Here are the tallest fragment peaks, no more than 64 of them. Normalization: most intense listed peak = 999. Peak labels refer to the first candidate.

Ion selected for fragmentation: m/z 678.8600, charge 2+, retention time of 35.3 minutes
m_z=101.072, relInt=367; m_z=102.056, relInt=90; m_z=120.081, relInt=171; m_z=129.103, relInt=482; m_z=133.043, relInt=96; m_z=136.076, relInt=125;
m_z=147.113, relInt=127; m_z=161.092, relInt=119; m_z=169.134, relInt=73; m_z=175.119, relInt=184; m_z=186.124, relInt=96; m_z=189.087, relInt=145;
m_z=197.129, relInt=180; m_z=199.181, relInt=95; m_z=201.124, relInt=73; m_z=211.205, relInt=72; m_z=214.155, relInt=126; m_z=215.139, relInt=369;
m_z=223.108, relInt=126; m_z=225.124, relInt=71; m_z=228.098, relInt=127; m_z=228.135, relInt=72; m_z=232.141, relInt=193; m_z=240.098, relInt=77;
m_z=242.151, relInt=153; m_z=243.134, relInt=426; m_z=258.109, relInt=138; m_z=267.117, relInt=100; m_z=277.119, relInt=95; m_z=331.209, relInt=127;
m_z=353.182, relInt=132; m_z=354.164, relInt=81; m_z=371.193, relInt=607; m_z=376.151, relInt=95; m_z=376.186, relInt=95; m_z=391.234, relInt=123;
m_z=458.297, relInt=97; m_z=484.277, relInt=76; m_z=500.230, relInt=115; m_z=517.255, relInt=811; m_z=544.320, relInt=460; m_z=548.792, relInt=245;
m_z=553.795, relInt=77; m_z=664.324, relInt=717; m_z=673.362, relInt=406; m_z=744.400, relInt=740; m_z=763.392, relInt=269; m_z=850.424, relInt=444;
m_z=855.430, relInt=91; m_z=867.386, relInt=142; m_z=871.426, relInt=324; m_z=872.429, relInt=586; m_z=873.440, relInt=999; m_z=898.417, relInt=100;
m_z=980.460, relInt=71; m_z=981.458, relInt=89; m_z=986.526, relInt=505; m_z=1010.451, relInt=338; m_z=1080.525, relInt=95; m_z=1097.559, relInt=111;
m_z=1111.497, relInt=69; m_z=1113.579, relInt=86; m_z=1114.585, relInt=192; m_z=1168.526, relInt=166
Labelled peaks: imm Q = 101.072; imm E = 102.056; a2 = 215.139; b2-H2O = 225.124; y2-H2O = 242.151; b2 = 243.134; y3-H2O = 371.193; b5 = 484.277; y4-NH3 = 500.230; y10-H2O++ = 548.792; y5 = 673.362; y6 = 744.400; y7-H2O = 855.430; y7 = 873.440; b10-NH3 = 1080.525; b10 = 1097.559; y10 = 1114.585
Peptide: LEAVAEARQEQL
Assignment confidence: 0.95
Mods: none; Share of listed intensity explained: 36%; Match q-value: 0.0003; Specificity: one end was not made by the enzyme; Order not shown by the fragments: L1-E2, A3-A5, R8-E10, Q11-L12

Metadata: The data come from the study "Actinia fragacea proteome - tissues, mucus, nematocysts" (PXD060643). The sample analysed here came from Actinia fragacea. SDT lysis with sonication (tissues homogenised), FASP with trypsin digestion, C18 desalting; nano-LC-MS/MS on PepMap C18 column, Q Exactive HF, positive mode, data-dependent top-15 acquisition. Recorded for this sample: extract: SDT buffer protein extract, trypsin digest. Peptides were generated by digestion with trypsin. The peptide ions were fragmented by HCD; the mass spectrometer was Q Exactive HF.